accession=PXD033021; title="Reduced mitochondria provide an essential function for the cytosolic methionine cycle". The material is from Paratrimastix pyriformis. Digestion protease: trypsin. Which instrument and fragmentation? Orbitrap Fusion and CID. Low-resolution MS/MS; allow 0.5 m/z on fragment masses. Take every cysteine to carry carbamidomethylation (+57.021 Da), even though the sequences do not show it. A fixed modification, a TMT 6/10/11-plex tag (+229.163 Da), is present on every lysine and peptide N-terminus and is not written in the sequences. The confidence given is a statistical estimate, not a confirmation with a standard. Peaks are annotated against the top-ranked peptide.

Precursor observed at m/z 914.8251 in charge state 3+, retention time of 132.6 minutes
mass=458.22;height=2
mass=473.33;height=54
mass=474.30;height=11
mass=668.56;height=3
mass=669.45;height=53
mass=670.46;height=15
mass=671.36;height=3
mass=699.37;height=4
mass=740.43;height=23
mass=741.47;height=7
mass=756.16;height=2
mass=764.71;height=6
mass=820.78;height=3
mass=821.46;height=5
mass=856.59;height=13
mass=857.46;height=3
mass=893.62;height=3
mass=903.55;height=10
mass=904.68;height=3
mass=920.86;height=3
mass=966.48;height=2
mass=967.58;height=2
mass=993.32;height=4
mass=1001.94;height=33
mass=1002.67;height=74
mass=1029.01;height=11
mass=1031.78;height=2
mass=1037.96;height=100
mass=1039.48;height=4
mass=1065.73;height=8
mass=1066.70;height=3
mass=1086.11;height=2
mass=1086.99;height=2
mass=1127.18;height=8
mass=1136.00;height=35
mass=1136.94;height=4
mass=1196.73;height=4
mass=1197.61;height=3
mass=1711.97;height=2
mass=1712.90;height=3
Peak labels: 473.33 (y2 +PK), 669.45 (y4 +PV), 740.43 (y5 +A), 903.55 (y6 +Y), 458.22 (b4), 699.37 (b7 +PGS), 966.48 (b10 +GPI), 1065.73 (b11 +V), 1196.73 (b12 +M), 1711.97 (b17), 856.59 (b17++), 1001.94 (b19++ +QY), 1037.96 (b20++ +A), 1136.00 (b22++ +PV), 474.30 (y2 isotope), 670.46 (y4 isotope), 741.47 (y5 isotope), 904.68 (y6 isotope), 1066.70 (b11 isotope), 1197.61 (b12 isotope)
Assignment: GGGGPGSGPIVMSDELAQYAPVPK (prob. 0.90)
Mods: only the fixed ones
Monoisotopic mass: 2741.4464 Da
Error: +2.6 ppm
Matched intensity: 72%
Bond coverage: 10 of 23
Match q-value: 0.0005
Neutral mass: 2741.453 Da
Specificity: one end was not made by the enzyme
Order not fixed by the main ion series: G1-G4, P5-S7, G8-I10, S13-A17, P21-V22, P23-K24